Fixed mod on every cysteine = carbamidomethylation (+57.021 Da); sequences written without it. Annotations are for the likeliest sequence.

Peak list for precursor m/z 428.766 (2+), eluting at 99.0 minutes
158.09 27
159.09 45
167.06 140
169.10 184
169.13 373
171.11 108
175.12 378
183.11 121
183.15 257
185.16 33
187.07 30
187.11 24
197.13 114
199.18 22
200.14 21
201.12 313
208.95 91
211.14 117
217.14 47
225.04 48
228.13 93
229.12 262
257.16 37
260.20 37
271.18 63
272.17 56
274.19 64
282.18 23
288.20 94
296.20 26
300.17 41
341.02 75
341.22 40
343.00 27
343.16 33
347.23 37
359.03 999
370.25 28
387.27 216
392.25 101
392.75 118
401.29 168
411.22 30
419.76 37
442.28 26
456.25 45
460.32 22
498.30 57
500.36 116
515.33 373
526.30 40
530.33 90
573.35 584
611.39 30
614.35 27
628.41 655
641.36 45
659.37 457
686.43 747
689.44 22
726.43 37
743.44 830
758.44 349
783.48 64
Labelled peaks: 158.09 -> y1-NH3; 175.12 -> y1; 201.12 -> a2; 229.12 -> b2; 271.18 -> y2-NH3; 288.20 -> y2; 341.22 -> int INL; 343.16 -> int DIN; 401.29 -> y3; 419.76 -> p-H2O^2; 456.25 -> b4; 498.30 -> y4-NH3; 515.33 -> y4; 611.39 -> y5-NH3; 628.41 -> y5; 743.44 -> y6
Putative peptide: IDINLIR
Assignment confidence: 99%
Cleavages seen: 6 of 6 | Source protein: Serine--tRNA ligase (serS, O66647) | Residues: 2-8 | Taxon: Aquifex aeolicus
Probably mixed in: APLWIVR (2+, m/z 427.77): 169.10 -> b2; 274.19 -> y2; 282.18 -> b3; 387.27 -> y3; 573.35 -> y4; 783.48 -> y6

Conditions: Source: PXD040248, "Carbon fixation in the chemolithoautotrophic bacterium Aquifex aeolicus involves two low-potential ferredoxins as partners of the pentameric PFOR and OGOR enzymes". Organism(s): Aquifex aeolicus. Sample conditions: strain: VF5; material: cells; medium: SME mineral medium with thiosulfate under H2/CO2; time: late exponential phase; extract: total protein extract (5% SDS), S-Trap digestion. Protease: trypsin. Spectra were acquired by HCD fragmentation; the instrument was Q Exactive.